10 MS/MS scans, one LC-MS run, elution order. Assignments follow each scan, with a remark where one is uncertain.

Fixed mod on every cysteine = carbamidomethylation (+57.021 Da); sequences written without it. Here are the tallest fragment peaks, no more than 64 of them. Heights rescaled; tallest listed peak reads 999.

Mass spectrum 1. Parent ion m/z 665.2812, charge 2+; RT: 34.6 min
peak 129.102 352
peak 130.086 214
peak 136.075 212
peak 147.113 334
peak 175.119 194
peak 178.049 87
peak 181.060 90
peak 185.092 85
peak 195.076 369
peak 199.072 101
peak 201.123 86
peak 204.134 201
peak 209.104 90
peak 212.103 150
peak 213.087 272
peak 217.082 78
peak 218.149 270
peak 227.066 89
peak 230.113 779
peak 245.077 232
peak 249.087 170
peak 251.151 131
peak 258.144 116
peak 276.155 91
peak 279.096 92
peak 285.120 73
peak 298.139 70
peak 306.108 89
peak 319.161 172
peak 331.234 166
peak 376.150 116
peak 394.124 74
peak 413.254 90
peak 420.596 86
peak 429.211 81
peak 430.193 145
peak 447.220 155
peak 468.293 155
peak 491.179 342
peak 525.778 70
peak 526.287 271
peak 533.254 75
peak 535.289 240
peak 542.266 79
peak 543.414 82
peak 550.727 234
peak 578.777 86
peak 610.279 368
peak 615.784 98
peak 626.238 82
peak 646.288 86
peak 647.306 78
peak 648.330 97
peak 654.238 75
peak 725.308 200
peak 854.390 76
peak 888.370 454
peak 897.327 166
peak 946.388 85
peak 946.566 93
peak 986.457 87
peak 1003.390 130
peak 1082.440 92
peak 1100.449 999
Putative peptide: TQPDYDYQN[Deamidated]GK (almost certain)
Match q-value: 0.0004
Precursor neutral mass: 1328.548 Da
Annotation: 129.10 is y1-H2O; 130.09 is y1-NH3; 136.08 is imm(Y); 147.11 is y1; 204.13 is y2; 212.10 is b2-H2O; 213.09 is b2-NH3; 230.11 is b2; 279.10 is internal-DY; 319.16 is y3; 376.15 is internal-PDY; 394.12 is internal-DYD; 429.21 is y4-H2O; 430.19 is y4-NH3; 447.22 is y4; 491.18 is internal-PDYD; 550.73 is y9^2+; 610.28 is y5; 654.24 is internal-PDYDY; 725.31 is y6; 888.37 is y7; 1003.39 is y8; 1082.44 is y9-H2O; 1100.45 is y9

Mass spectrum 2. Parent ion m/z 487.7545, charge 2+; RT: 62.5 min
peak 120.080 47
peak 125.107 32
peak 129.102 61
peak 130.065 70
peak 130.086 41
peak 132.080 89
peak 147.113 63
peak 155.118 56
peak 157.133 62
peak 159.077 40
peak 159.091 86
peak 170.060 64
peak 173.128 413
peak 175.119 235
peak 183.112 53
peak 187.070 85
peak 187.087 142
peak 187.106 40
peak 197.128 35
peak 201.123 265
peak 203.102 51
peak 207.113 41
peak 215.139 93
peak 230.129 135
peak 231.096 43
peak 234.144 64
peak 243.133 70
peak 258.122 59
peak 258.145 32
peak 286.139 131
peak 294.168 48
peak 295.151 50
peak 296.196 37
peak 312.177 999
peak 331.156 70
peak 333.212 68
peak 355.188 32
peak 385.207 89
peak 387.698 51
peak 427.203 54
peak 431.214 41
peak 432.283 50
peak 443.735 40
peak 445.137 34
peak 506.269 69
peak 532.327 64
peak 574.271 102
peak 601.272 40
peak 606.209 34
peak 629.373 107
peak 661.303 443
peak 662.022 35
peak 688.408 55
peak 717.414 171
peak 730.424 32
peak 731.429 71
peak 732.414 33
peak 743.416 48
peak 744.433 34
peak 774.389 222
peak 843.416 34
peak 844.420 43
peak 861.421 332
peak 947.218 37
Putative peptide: ISLSFDHR (almost certain)
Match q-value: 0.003
Precursor neutral mass: 973.494 Da
Termini: one end was not made by the enzyme
Annotation: 120.08 is imm(F); 173.13 is a2; 175.12 is y1; 183.11 is b2-H2O; 201.12 is b2; 294.17 is y2-H2O; 295.15 is y2-NH3; 296.20 is b3-H2O; 312.18 is y2; 331.16 is y5^2+; 387.70 is y6^2+; 427.20 is y3; 431.21 is y7^2+; 574.27 is y4; 661.30 is y5; 774.39 is y6; 843.42 is y7-H2O; 861.42 is y7

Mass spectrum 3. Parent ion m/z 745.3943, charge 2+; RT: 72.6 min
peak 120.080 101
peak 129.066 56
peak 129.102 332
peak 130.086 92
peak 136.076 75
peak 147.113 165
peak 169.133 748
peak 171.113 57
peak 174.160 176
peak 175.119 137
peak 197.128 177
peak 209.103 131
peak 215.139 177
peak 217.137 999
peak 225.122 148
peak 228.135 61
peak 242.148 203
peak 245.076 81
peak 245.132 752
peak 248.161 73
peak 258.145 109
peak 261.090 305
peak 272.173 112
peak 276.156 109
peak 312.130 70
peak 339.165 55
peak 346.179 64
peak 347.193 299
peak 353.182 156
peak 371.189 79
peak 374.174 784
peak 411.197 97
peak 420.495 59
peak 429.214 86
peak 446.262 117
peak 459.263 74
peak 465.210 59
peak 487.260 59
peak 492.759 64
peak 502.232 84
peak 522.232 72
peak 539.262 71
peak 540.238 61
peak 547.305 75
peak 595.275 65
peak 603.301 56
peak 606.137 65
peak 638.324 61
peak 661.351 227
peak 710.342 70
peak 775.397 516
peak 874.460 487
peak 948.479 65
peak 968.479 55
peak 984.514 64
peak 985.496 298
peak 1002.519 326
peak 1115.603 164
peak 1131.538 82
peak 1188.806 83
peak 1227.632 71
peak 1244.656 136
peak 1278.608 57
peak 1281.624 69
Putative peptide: LMEIQEKARNEK with an M+1 precursor (almost certain)
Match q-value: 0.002
Precursor neutral mass: 1488.774 Da (M+1 peak)
Annotation: 129.10 is y1-H2O; 130.09 is y1-NH3; 147.11 is y1; 217.14 is a2; 242.15 is internal-IQ; 245.13 is b2; 258.15 is y2-H2O; 261.09 is internal-ME; 276.16 is y2; 346.18 is a3; 353.18 is internal-EIQ-H2O; 371.19 is internal-EIQ; 374.17 is b3; 459.26 is a4; 487.26 is b4; 492.76 is y8-H2O^2+; 502.23 is internal-MEIQ; 874.46 is y7; 984.51 is y8-H2O; 985.50 is y8-NH3; 1002.52 is y8; 1115.60 is y9; 1227.63 is y10-NH3; 1244.66 is y10

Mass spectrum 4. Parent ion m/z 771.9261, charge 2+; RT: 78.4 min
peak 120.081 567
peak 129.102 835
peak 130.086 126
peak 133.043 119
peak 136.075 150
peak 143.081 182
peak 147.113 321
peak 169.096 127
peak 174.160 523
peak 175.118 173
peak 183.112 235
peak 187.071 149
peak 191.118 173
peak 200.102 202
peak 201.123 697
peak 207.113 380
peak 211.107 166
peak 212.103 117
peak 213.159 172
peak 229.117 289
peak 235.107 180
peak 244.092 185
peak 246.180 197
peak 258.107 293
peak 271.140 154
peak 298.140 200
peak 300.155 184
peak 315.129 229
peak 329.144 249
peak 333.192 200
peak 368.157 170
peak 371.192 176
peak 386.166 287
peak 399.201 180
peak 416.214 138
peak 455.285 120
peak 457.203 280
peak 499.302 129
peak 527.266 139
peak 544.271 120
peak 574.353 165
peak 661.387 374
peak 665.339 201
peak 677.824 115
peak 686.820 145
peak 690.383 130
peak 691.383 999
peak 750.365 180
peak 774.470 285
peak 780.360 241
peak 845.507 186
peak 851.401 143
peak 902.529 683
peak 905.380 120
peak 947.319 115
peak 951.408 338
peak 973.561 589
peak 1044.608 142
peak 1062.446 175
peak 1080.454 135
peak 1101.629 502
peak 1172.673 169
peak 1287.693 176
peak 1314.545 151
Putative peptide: GAIEAGAAGAISGSAIVK (almost certain)
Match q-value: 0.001
Precursor neutral mass: 1541.838 Da
Termini: one end was not made by the enzyme
Annotation: 129.10 is y1-H2O; 130.09 is y1-NH3; 147.11 is y1; 200.10 is internal-AGA; 246.18 is y2; 258.11 is internal-EAG; 271.14 is internal-AGAA; 329.14 is internal-EAGA; 371.19 is b4; 574.35 is y6; 661.39 is y7; 774.47 is y8; 845.51 is y9; 902.53 is y10; 973.56 is y11; 1044.61 is y12; 1101.63 is y13; 1172.67 is y14

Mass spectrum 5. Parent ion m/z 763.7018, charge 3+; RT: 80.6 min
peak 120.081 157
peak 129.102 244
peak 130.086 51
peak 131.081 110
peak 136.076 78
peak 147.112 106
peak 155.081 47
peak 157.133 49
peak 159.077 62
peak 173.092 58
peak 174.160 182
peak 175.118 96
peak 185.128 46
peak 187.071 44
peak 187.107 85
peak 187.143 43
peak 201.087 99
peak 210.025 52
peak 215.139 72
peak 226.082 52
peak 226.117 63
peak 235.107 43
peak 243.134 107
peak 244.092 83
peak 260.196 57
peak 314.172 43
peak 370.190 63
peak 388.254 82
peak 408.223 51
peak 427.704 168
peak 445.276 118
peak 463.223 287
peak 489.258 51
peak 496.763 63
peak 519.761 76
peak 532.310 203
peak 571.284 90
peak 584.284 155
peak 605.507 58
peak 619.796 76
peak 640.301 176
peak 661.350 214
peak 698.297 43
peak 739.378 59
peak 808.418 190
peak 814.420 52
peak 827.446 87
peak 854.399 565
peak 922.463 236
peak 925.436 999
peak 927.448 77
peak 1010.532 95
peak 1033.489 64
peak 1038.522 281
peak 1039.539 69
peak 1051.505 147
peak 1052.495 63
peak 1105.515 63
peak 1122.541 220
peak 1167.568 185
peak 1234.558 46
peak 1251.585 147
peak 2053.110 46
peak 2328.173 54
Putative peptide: no peptide assigned
Precursor neutral mass: 2288.084 Da

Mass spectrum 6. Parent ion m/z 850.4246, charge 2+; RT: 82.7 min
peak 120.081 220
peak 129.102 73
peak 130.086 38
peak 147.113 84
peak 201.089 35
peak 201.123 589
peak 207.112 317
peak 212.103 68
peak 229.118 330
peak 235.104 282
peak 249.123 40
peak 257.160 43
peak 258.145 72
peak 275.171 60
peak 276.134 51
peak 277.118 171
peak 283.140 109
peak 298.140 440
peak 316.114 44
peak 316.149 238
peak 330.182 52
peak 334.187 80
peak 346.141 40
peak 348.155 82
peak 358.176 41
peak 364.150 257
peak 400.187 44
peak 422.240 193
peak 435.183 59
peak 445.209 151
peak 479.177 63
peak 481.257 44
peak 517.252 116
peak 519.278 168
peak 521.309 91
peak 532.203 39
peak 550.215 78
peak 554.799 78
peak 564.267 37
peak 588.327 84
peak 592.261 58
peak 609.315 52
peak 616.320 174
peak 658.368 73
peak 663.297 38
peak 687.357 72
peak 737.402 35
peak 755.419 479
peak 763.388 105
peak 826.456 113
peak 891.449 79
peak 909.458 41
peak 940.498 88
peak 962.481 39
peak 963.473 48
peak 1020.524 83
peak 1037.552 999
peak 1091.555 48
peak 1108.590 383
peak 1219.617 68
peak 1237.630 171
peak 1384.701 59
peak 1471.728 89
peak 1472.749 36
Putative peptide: unassigned
Precursor neutral mass: 1698.835 Da

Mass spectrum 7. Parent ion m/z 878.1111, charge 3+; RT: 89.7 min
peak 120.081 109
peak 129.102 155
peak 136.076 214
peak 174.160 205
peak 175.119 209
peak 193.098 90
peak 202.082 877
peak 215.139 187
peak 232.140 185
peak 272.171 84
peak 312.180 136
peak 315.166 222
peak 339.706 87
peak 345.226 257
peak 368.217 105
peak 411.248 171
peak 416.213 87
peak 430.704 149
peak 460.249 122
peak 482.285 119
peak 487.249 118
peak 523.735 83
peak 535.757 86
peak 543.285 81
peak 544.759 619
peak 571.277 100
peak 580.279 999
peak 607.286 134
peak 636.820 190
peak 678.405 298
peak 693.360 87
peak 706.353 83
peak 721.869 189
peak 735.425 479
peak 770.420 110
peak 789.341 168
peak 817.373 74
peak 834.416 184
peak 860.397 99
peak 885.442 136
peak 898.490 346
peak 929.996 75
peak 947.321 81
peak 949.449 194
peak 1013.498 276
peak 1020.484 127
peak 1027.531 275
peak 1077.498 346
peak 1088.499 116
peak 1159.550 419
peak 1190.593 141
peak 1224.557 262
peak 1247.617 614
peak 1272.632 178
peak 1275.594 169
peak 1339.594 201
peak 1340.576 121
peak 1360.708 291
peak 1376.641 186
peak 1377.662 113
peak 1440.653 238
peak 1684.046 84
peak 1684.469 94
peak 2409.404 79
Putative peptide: IAGHHSQ[Deamidated]QIDAILGYEYGPVAVHR (about even); alternatively IAGHHSQQ[Deamidated]IDAILGYEYGPVAVHR (about even)
Precursor neutral mass: 2631.311 Da
Annotation (best match): 136.08 is imm(Y); 175.12 is y1; 312.18 is y2; 339.71 is y6^2+; 368.22 is y7^2+; 411.25 is y3; 430.70 is b8^2+; 482.29 is y4; 487.25 is b9^2+; 535.76 is b10-H2O^2+; 544.76 is b10^2+; 571.28 is b11-H2O^2+; 580.28 is b11^2+; 636.82 is b12^2+; 678.41 is y6; 693.36 is b13^2+; 721.87 is b14^2+; 735.43 is y7; 860.40 is b8; 898.49 is y8; 949.45 is b17^2+; 1027.53 is y9; 1159.55 is b11; 1190.59 is y10; 1247.62 is y11; 1272.63 is b12; 1360.71 is y12

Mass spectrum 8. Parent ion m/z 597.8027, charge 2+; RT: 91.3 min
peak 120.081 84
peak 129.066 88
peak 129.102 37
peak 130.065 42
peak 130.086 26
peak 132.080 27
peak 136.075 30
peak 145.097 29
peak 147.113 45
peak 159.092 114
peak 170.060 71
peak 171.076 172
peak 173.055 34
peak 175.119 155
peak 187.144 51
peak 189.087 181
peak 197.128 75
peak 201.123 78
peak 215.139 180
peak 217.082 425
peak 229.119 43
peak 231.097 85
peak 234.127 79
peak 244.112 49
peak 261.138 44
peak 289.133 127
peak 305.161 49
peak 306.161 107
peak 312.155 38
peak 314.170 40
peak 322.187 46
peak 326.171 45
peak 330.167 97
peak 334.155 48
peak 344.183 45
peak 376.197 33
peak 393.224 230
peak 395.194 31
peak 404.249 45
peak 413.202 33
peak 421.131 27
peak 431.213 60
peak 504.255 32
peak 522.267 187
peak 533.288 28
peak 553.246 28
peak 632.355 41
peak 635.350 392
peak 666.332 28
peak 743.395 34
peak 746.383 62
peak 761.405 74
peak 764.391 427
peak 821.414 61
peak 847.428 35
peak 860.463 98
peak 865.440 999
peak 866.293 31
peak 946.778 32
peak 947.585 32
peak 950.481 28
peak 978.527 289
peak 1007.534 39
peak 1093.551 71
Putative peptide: not identified
Precursor neutral mass: 1193.591 Da

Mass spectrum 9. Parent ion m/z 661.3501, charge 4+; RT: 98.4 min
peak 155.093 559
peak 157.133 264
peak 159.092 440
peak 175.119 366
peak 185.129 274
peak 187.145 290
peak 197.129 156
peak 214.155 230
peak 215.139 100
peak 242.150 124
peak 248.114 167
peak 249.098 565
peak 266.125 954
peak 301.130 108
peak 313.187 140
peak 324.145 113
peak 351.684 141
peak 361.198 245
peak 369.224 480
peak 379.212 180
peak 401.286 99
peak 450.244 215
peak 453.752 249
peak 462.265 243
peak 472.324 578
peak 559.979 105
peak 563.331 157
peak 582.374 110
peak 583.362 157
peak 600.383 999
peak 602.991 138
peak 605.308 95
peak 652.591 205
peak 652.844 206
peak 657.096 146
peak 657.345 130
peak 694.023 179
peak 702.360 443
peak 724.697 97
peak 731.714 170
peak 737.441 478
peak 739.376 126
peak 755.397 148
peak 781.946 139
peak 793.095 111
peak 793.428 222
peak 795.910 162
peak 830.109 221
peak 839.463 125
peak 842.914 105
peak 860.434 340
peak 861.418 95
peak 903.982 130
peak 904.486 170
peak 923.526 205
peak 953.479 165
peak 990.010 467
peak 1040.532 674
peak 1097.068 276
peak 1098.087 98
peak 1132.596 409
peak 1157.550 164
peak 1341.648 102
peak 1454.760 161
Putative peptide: RQLALTGDEDRLSLEWHQALLR plus a sodium ion in place of a proton (+21.982 Da), site not determined (about even)
Precursor neutral mass: 2641.371 Da
Annotation: 159.09 is imm(W); 175.12 is y1; 313.19 is internal-QLA; 369.22 is y6^2+; 401.29 is y3; 450.24 is internal-HQAL; 453.75 is y7-NH3^2+; 462.27 is y7^2+; 472.32 is y4; 582.37 is b5; 583.36 is y5-NH3; 600.38 is y5; 657.10 is precursor-NH3^4+; 657.35 is precursor-NH3^4+ iso1; 737.44 is y6; 739.38 is b13^2+; 795.91 is b14^2+; 860.43 is b15^2+; 923.53 is y7; 953.48 is b16^2+

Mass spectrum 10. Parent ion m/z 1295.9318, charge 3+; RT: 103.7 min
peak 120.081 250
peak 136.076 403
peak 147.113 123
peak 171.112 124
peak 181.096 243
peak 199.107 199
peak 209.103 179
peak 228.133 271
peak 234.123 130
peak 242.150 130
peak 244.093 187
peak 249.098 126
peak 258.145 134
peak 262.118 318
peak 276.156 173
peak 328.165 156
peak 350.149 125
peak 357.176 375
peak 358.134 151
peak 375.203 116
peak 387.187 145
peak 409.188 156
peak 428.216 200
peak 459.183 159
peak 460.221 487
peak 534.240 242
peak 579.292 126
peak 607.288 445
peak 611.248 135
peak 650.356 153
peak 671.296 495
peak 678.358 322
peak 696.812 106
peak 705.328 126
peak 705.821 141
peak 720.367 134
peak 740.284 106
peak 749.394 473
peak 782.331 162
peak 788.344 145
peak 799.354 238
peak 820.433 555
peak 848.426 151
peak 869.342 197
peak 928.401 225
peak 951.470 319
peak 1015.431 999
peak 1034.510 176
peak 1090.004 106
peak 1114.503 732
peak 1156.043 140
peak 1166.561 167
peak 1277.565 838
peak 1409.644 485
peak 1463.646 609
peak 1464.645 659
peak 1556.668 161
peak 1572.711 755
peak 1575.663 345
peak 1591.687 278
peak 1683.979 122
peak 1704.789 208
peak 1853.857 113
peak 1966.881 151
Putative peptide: INELAHAAMTNQDYPTFNFLQW[Oxidation]YVAEQHEEEK with an M+3 precursor (more likely than not); alternatively INELAHAAMTNQDYPTFNFLQWYVAEQH[Oxidation]EEEK with an M+3 precursor (less likely)
Precursor neutral mass: 3884.774 Da (M+3 peak)
Annotation (best match): 120.08 is imm(F); 136.08 is imm(Y); 147.11 is y1; 171.11 is internal-VA; 181.10 is internal-PT-H2O; 199.11 is internal-PT; 209.10 is internal-AH; 228.13 is b2; 234.12 is internal-FN-CO; 242.15 is internal-LQ; 244.09 is internal-NE; 258.15 is y2-H2O; 262.12 is internal-FN; 276.16 is y2; 357.18 is b3; 358.13 is internal-NQD; 375.20 is b7^2+; 387.19 is y3-H2O; 409.19 is internal-FNF; 428.22 is internal-NELA; 459.18 is internal-TNQD; 460.22 is internal-PTFN; 534.24 is y4; 607.29 is internal-LQW[Oxidation]Y; 671.30 is y5; 678.36 is b6; 696.81 is b13-NH3^2+; 705.33 is b13^2+; 720.37 is internal-PTFNFL; 749.39 is b7; 782.33 is y6-NH3; 799.35 is y6; 820.43 is b8; 928.40 is y7; 951.47 is b9; 1034.51 is b10-H2O; 1090.00 is b19^2+; 1156.04 is y18^2+; 1166.56 is b11; 1409.64 is b13; 1463.65 is y11; 1464.65 is y11 iso1; 1572.71 is b14; 1591.69 is y12; 1704.79 is y13

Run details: enzyme=trypsin. For these measurements the instrument was Q Exactive and fragmentation was done by HCD.